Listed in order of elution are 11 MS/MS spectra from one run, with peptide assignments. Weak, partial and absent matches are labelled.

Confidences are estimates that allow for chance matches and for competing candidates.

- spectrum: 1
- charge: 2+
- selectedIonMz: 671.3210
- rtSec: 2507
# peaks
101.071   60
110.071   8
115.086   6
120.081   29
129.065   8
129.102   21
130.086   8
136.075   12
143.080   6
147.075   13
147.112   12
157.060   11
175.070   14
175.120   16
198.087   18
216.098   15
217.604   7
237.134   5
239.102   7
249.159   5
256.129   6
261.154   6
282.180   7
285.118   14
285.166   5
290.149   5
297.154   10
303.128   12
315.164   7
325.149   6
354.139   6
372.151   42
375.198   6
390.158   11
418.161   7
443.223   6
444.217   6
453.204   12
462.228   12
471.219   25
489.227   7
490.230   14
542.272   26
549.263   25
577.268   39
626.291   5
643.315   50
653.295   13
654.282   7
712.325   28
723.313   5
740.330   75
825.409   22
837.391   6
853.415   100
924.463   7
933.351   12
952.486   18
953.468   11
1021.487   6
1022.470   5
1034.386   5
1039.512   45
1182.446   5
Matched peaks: y1 at 147.112 | y2 at 261.154 | y3 at 375.198 | y4 at 462.228 | y5 at 577.268 | y6 at 740.330 | y7 at 853.415 | y8 at 952.486 | y9 at 1039.512 | b2 at 175.070 | b3 at 303.128 | b4 at 390.158 | b5 at 489.227 | y1-H2O at 129.102 | y1-NH3 at 130.086 | y4-H2O at 444.217 | y9-H2O at 1021.487 | y9-NH3 at 1022.470 | b2-H2O at 157.060 | b3-H2O at 285.118 | b4-H2O at 372.151 | b5-H2O at 471.219 | a2 at 147.075 | SQ-H2O internal at 198.087 | SQ internal at 216.098 | QSV-H2O internal at 297.154 | QSV internal at 315.164 | immonium Q at 101.071 | immonium Y at 136.075
Best hit: SSQSVLYS[Formyl]SNNK
Estimated confidence: weak, 50%
Alternatives: SSQSVLYSS[Formyl]NNK, very weak, 30%
The site of the modification is ambiguous.

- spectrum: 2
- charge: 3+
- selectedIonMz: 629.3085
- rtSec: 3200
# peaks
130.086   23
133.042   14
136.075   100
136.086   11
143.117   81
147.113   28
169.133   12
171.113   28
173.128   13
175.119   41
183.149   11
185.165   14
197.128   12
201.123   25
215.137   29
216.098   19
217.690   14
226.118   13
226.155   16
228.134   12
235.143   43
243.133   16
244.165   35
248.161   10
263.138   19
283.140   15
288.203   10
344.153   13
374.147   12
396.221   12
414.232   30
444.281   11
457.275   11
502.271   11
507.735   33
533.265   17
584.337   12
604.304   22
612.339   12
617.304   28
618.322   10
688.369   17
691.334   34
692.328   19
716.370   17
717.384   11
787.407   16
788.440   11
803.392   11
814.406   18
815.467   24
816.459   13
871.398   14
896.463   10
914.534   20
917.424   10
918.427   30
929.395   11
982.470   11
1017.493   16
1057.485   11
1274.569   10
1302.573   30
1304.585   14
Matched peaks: y1 at 147.113 | y2 at 244.165 | y4 at 457.275 | y5 at 617.304 | y6 at 716.370 | y7 at 787.407 | y11 at 1302.573 | b2 at 171.113 | b3 at 228.134 | b6 at 584.337 | y1-NH3 at 130.086 | y2-H2O at 226.155 | a2 at 143.117 | C[Carbamidomethyl]GK[Formyl] internal at 374.147 | GDKL internal at 414.232 | immonium C(cam) at 133.042
Best hit: AVGDKLPEC[Carbamidomethyl]EAVC[Carbamidomethyl]GK[Formyl]PK
Estimated confidence: strong, 90%
Precursor error: -2.0 ppm

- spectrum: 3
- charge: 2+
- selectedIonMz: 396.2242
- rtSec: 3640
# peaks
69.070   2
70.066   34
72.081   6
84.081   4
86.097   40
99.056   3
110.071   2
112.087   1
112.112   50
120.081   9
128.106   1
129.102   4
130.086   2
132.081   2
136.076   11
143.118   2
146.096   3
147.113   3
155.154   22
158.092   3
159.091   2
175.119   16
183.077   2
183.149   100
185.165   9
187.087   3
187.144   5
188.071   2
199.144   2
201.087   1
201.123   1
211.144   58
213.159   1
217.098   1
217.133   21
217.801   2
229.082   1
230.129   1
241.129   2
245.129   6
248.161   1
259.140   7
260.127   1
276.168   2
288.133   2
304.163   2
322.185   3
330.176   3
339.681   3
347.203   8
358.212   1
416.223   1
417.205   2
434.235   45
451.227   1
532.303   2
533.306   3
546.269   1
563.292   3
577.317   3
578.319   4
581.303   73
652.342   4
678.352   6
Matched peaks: y1 at 175.119 | y2 at 276.168 | y3 at 347.203 | y4 at 434.235 | y5 at 581.303 | y6 at 652.342 | b2 at 211.144 | b3 at 358.212 | y1-NH3 at 158.092 | y2-NH3 at 259.140 | y3-NH3 at 330.176 | y4-H2O at 416.223 | y4-NH3 at 417.205 | y5-H2O at 563.292 | a1 at 112.112 | a2 at 183.149 | immonium L/I at 86.097 | immonium R-NH3 at 112.087 | immonium F at 120.081
Best hit: [Delta:H(2)C(2)]-IAFSATR
Estimated confidence: strong, 85%
Precursor error: +0.1 ppm

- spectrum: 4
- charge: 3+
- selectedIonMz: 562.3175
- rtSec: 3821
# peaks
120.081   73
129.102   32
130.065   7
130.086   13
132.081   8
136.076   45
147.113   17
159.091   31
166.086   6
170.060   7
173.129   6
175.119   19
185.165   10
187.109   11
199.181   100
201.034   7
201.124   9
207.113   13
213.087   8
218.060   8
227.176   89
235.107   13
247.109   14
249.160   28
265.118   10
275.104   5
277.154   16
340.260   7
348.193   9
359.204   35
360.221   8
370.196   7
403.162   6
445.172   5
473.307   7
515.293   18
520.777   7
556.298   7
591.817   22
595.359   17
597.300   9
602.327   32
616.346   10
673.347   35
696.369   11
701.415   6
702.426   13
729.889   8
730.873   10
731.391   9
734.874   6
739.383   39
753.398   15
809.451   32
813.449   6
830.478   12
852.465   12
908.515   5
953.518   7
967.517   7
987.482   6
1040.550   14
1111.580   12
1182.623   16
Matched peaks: y1 at 175.119 | y3 at 359.204 | y5 at 515.293 | y9 at 967.517 | y12 at 1182.623 | y12 2+ at 591.817 | y13 2+ at 673.347 | y14 2+ at 729.889 | b2 at 227.176 | b3 at 340.260 | a2 at 199.181 | immonium Y at 136.076
Best hit: LLIYGASILED[Dehydrated]GVPSR
Estimated confidence: very weak, 30%
Alternatives: LLIYGASILE[Dehydrated]DGVPSR, very weak, 10%
The site of the modification is ambiguous.

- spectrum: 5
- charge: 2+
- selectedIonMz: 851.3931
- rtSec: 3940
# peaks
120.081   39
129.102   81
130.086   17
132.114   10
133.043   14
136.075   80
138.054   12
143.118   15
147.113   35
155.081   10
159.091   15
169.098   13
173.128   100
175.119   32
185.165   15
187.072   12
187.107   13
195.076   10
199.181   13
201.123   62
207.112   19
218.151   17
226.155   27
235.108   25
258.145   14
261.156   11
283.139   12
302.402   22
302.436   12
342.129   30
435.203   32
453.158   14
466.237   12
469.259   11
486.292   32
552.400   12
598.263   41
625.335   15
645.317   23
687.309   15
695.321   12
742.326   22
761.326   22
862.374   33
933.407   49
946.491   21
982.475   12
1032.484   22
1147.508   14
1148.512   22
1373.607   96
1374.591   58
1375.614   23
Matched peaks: y1 at 147.113 | y3 at 435.203 | y4 at 598.263 | y5 at 761.326 | y6 at 862.374 | y7 at 933.407 | y8 at 1032.484 | y9 at 1147.508 | y11 at 1373.607 | y11 2+ at 687.309 | b2 at 201.123 | y1-H2O at 129.102 | y1-NH3 at 130.086 | y2-NH3 at 258.145 | y12-H2O 2+ at 742.326 | a2 at 173.128 | PED internal at 342.129 | immonium C(cam) at 133.043 | immonium Y at 136.075
Best hit: SLQPEDVATYYC[Carbamidomethyl]QK
Estimated confidence: very strong, 99%
Precursor error: +0.0 ppm

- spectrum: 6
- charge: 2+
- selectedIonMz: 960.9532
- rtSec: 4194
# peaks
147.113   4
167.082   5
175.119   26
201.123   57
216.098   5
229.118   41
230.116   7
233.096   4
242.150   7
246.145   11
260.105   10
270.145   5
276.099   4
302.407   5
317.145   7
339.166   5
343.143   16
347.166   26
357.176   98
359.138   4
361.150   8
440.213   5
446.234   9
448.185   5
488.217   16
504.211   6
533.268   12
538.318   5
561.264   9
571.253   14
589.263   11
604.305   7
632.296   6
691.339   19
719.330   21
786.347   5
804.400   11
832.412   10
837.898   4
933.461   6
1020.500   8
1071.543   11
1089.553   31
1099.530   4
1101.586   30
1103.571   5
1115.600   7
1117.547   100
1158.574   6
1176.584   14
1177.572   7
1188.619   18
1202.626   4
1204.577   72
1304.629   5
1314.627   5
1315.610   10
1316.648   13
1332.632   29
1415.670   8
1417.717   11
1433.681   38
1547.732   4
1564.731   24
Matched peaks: y1 at 175.119 | y3 at 347.166 | y4 at 446.234 | y5 at 533.268 | y6 at 604.305 | y7 at 719.330 | y8 at 832.412 | y9 at 933.461 | y10 at 1020.500 | y11 at 1117.547 | y12 at 1204.577 | y13 at 1332.632 | y14 at 1433.681 | y15 at 1564.731 | b2 at 229.118 | b3 at 357.176 | b4 at 488.217 | b5 at 589.263 | y11-H2O at 1099.530 | y13-H2O at 1314.627 | y13-NH3 at 1315.610 | y14-H2O at 1415.670 | y16-H2O 2+ at 837.898 | b3-H2O at 339.166 | b5-H2O at 571.253 | b7-H2O at 786.347 | a2 at 201.123 | QS internal at 216.098 | MT internal at 233.096 | IQ internal at 242.150 | QM internal at 260.105 | TQS internal at 317.145 | QMT-H2O internal at 343.143 | QMT internal at 361.150 | MTQS internal at 448.185
Best hit: DIQMTQSPSTLS[Formyl]ASVGDR
Estimated confidence: weak, 55%
Alternatives: DIQMTQSPSTLSAS[Formyl]VGDR, very weak, 30%
The site of the modification is ambiguous.

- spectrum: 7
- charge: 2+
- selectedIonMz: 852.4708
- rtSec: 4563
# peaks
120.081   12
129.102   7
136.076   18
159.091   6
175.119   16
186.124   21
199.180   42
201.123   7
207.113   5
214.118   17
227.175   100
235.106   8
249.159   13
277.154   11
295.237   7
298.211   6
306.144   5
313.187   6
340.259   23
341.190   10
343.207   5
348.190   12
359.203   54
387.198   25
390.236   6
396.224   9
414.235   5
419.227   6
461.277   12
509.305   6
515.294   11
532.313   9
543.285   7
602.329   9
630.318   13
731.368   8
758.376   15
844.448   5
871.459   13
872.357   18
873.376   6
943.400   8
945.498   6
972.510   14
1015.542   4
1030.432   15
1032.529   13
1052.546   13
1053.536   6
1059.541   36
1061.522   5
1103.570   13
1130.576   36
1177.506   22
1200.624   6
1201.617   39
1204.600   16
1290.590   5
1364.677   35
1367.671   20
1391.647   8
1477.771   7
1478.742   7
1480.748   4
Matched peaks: y1 at 175.119 | y3 at 359.203 | y5 at 515.294 | y6 at 630.318 | y7 at 758.376 | y8 at 871.459 | y9 at 972.510 | y10 at 1059.541 | y11 at 1130.576 | y12 at 1201.617 | y13 at 1364.677 | y14 at 1477.771 | b2 at 227.175 | b3 at 340.259 | y3-H2O at 341.190 | a2 at 199.180 | YA-CO internal at 207.113 | YA internal at 235.106 | IY-CO internal at 249.159 | IY internal at 277.154 | YAA internal at 306.144 | IYA internal at 348.190 | LIY internal at 390.236 | IYAA internal at 419.227 | LIYA internal at 461.277 | immonium Y at 136.076
Best hit: LLIYAASTLQS[Formyl]GVPSR
Estimated confidence: moderate, 80%
Alternatives: LLIYAASTLQSGVPS[Formyl]R, very weak, 5%
The site of the modification is ambiguous.

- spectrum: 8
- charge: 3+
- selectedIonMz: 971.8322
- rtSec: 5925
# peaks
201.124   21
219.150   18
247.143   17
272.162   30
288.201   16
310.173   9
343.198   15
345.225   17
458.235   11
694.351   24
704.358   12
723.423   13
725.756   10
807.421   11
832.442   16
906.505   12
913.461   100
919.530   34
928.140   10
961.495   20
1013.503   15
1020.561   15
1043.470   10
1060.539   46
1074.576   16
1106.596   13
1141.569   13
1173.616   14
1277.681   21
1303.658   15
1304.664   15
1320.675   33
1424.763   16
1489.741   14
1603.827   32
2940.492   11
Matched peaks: y2 at 288.201 | y3 at 345.225 | y6 at 704.358 | y7 at 832.442 | y8 at 961.495 | y9 at 1074.576 | y11 at 1303.658 | y12 at 1489.741 | b6 at 723.423 | b8 at 919.530 | b11 at 1277.681 | b12 at 1424.763 | y11 13C at 1304.664
Best hit: [Delta:H(2)C(2)]-LREQLGPVTQEFWDNLEKETEGLR
Estimated confidence: very weak, 30%

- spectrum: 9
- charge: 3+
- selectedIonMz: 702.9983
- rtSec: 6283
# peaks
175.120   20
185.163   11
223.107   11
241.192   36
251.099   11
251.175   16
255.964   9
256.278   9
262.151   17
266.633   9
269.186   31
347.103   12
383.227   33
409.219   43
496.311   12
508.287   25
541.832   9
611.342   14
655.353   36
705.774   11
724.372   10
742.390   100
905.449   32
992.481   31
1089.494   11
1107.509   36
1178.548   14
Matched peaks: y1 at 175.120 | y2 at 262.151 | y3 at 409.219 | y4 at 508.287 | y5 at 655.353 | y6 at 742.390 | y7 at 905.449 | y8 at 992.481 | y9 at 1107.509 | y10 at 1178.548 | b2 at 269.186 | b3 at 383.227 | b4 at 496.311 | b5 at 611.342 | y6-H2O at 724.372 | y9-H2O at 1089.494 | b2-H2O at 251.175 | a2 at 241.192 | C[Carbamidomethyl]AD internal at 347.103
Best hit: [Acetyl]-LLNLDGTC[Carbamidomethyl]ADSYSFVFSR
Estimated confidence: strong, 85%
Precursor error: +0.1 ppm

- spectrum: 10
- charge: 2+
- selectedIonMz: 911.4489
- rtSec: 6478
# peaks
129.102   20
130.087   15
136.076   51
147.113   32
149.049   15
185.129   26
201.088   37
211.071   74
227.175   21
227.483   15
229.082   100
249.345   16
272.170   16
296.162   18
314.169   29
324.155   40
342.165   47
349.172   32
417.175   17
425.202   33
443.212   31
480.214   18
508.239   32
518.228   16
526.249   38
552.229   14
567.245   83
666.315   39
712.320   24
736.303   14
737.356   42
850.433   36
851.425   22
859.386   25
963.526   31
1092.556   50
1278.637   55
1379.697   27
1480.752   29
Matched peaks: y1 at 147.113 | y3 at 349.172 | y4 at 480.214 | y5 at 567.245 | y6 at 666.315 | y7 at 737.356 | y8 at 850.433 | y9 at 963.526 | y10 at 1092.556 | y11 at 1278.637 | y12 at 1379.697 | y13 at 1480.752 | b2 at 229.082 | b3 at 342.165 | b4 at 443.212 | b7 at 859.386 | y1-H2O at 129.102 | y1-NH3 at 130.087 | b2-H2O at 211.071 | b3-H2O at 324.155 | b4-H2O at 425.202 | b5-H2O at 526.249 | b6-H2O at 712.320 | a2 at 201.088 | a3 at 314.169 | LA internal at 185.129 | IL internal at 227.175 | TWE internal at 417.175 | TTWE internal at 518.228
Best hit: [Delta:H(2)C(2)]-DSITTWEILAVSMSDK
Estimated confidence: strong, 90%
Precursor error: -1.8 ppm

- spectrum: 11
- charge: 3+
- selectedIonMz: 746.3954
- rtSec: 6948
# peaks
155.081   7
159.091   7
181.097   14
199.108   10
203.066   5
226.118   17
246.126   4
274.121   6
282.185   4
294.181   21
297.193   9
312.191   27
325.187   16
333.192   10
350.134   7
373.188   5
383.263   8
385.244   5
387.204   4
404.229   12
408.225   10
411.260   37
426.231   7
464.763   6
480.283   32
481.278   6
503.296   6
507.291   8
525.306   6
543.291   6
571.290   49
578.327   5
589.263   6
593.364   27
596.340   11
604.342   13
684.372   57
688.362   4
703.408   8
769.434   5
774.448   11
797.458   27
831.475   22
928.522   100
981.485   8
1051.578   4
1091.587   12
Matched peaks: y2 at 333.192 | y3 at 404.229 | y4 at 503.296 | y5 at 604.342 | y6 at 703.408 | y7 at 774.448 | y8 at 831.475 | y9 at 928.522 | y9 2+ at 464.763 | y10 at 1091.587 | b2 at 199.108 | b3 at 312.191 | b4 at 411.260 | b5 at 571.290 | b6 at 684.372 | b7 at 797.458 | y3-NH3 at 387.204 | b2-H2O at 181.097 | b3-H2O at 294.181 | a4 at 383.263 | a5 at 543.291 | PG internal at 155.081 | SD internal at 203.066 | PGA internal at 226.118 | C[Carbamidomethyl]L-CO internal at 246.126 | C[Carbamidomethyl]L internal at 274.121 | PGAV internal at 325.187 | SDF internal at 350.134 | LVC[Carbamidomethyl] internal at 373.188 | PGAVT internal at 426.231 | PGAVTV internal at 525.306 | immonium W at 159.091
Best hit: [Delta:H(2)C(2)]-ATLVC[Carbamidomethyl]LISDFYPGAVTVAWK
Estimated confidence: strong, 90%
Precursor error: +1.9 ppm

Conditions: The sample analysed here came from Homo sapiens. Conditions of this sample: material: wound fluid; clinical group: fingertip amputation wound; treatment: silicone finger cap. Protease for the digest: trypsin. Tandem mass spectra were obtained on Q Exactive HF.